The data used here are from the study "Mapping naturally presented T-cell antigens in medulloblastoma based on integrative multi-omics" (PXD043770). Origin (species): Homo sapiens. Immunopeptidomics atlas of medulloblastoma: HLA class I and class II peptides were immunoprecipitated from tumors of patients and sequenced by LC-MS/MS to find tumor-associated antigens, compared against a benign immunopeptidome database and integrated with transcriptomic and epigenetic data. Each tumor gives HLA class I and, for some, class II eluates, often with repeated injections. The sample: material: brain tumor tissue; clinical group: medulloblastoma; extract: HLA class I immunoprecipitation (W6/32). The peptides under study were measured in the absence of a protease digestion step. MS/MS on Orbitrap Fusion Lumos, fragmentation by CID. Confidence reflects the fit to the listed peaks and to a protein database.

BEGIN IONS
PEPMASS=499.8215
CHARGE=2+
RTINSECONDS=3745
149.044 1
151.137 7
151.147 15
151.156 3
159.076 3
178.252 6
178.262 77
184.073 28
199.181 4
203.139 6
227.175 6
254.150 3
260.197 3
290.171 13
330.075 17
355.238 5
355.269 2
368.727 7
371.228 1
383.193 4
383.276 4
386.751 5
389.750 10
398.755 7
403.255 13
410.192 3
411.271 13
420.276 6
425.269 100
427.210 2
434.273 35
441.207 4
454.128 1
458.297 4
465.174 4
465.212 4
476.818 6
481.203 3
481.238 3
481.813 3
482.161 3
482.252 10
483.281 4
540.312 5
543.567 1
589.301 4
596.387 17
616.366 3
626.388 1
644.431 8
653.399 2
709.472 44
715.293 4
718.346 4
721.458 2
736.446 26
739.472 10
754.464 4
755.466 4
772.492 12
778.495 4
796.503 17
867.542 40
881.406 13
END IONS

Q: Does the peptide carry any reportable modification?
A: No, none.

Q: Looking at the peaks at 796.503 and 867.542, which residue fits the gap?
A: The distance between the peaks is 71.039, which fits the residue mass of alanine (A), 71.037.

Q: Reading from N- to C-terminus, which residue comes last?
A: L/I, leucine or isoleucine.

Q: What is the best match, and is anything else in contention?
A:
1) RILGGVISAI (confident, 99%)

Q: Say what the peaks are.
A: {"159.076": "internal SA", "199.181": "internal IL-CO", "203.139": "y2", "227.175": "internal IL", "290.171": "y3", "355.238": "b7++", "383.276": "b3", "389.750": "b8-H2O++", "398.755": "b8++", "403.255": "y4", "425.269": "b9-H2O++", "434.273": "b9++", "596.387": "b6", "616.366": "y7", "709.472": "b7", "778.495": "b8-H2O", "796.503": "b8", "867.542": "b9"}
Probably co-isolated: GLLSAM[+15.9949]EYV/2 at m/z 499.75, with b4 371.228, y3 410.192, b6 589.301, y6 715.293, b7 718.346, b8 881.406